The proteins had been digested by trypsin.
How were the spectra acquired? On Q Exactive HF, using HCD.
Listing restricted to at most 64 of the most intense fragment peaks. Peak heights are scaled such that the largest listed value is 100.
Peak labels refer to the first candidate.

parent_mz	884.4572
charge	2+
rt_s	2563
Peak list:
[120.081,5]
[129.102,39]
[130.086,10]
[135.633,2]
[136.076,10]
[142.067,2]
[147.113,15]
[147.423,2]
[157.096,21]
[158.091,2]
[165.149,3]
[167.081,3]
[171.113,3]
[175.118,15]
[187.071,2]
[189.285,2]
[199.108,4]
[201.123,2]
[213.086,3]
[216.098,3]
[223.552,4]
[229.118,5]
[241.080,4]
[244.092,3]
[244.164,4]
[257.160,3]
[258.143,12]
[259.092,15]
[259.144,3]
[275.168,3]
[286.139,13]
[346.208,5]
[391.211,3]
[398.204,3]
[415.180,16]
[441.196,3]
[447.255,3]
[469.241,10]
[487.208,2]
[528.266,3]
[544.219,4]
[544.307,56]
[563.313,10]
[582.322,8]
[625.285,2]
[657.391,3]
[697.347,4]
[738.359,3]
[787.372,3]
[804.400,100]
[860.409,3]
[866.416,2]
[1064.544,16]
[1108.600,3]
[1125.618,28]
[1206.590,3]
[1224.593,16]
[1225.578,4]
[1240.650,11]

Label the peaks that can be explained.
129.10: a2
130.09: y1-NH3
147.11: y1
157.10: b2
171.11: int(PT-CO)
199.11: int(PT)
201.12: int(VE-CO)
213.09: int(DP)
216.10: int(EN-CO)
229.12: int(VE)
241.08: int(EE-H2O)
244.09: int(EN)
257.16: y2-H2O
258.14: a3
259.09: int(EE)
275.17: y2
286.14: b3
346.21: y3
398.20: int(PTAQ)
415.18: b4
447.26: y4
469.24: int(PENK)
528.27: b5
544.31: y5
563.31: y10^2
582.32: int(PENKI)
625.29: b6-H2O
657.39: y6
1108.60: y10-NH3
1125.62: y10
1206.59: b11-H2O
1240.65: y11

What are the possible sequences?
GVEELDPENKIPTAQK (0.99)

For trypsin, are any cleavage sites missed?
1 altogether: after K10.

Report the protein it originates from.
Heat shock factor-binding protein 1 (Hsbp1, Q9CQZ1), residues 60 to 75.

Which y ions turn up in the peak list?
y1, y2, y3, y4, y5, y6, y10 and y11.

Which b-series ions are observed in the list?
b2, b3, b4 and b5.